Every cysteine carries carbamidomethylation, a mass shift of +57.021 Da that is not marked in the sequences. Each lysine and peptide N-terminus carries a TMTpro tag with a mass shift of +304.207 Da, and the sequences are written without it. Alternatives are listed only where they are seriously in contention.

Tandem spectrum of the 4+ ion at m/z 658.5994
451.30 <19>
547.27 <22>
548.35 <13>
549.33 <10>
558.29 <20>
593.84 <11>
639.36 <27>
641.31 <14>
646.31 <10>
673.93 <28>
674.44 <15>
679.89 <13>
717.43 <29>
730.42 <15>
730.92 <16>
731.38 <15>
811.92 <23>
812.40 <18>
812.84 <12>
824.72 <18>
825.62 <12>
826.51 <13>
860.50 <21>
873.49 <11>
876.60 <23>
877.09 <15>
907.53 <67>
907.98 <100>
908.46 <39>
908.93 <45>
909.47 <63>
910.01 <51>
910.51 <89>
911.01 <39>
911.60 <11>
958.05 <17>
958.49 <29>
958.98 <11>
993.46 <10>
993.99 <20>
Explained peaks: y8 2+ (673.93); y9 2+ +L (730.42); y10 2+ +Y (811.92); y11 2+ +E (876.60); y12 2+ +Y (958.49); y13 2+ +A (993.99); b2 +QN (547.27); b3 +V (646.31); b4 +A (717.43)
Best candidate: QNVAYEYLCHLEEAKR, probability 0.99
Mods: only the fixed ones
Chemical formula: C104[13C]14H185N27[15N]4O34S
Calculated monoisotopic mass: 2630.3772 Da
Precursor error: -3.3 ppm
Matched intensity: 19%
Protein's organism: Homo sapiens
Stretches of unproven order: Q1-N2, C9-R16

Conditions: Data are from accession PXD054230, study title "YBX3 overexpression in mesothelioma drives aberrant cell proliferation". The biological source of the sample is Homo sapiens. Sample conditions: material: cultured cells; mixed conditions: mesothelioma patient-derived cell lines 7T, 8T, 13T and healthy primary control cells. The enzyme used for digestion was trypsin. Acquired on Orbitrap Fusion Lumos with CID. Expect fragment mass errors of up to 0.5 m/z.